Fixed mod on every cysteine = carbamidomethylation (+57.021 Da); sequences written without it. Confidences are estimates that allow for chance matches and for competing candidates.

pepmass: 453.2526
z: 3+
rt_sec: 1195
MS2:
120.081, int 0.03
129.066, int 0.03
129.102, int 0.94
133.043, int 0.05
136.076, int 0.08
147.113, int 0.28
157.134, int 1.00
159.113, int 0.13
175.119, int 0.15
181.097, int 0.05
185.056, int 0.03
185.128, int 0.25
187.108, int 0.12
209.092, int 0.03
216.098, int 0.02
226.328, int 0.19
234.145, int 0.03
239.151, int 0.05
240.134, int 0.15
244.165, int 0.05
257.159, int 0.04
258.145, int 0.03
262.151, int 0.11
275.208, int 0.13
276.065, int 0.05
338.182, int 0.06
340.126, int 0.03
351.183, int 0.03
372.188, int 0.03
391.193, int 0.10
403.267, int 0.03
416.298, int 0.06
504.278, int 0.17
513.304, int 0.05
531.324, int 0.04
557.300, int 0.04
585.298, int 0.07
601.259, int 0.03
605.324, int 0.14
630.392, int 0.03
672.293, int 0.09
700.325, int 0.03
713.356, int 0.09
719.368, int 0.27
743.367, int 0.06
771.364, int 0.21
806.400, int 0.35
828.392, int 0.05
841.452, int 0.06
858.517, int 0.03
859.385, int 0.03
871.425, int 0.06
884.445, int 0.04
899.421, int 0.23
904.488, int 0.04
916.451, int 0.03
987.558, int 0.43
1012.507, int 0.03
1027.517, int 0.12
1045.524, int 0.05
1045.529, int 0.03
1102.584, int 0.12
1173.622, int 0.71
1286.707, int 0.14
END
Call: ALADEREAVQKK, probability 99%
Chemical formula: C57H100N18O20; Share of listed intensity explained: 49%; Bond coverage: 8 of 11; Neutral mass: 1356.736 Da
Ion assignments: a2+ at 157.134; y1-H2O+ at 129.102; y10+ at 1173.622; y8+ at 987.558; y1+ at 147.113; b2+ at 185.128; y11+ at 1286.707; y2+ at 275.208; y9+ at 1102.584; y3+ at 403.267; y7+ at 858.517

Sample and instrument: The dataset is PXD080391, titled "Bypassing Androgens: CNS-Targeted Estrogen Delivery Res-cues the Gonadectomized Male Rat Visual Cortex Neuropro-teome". The sample comes from Rattus norvegicus. The study asks how androgen deprivation by orchiectomy changes the visual cortex proteome of male Brown Norway rats. It also tests whether brain-targeted estradiol delivery from DHED prodrug eye drops reverses these changes. The discovery comparison is intact (naive) versus orchiectomized rats, n=5 each; a second set compares orchiectomized rats given DHED or vehicle eye drops for 21 days. Sample details: strain: Brown Norway; material: visual cortex; treatment: orchiectomy. Cleaved with trypsin. Recorded on Orbitrap Exploris 480.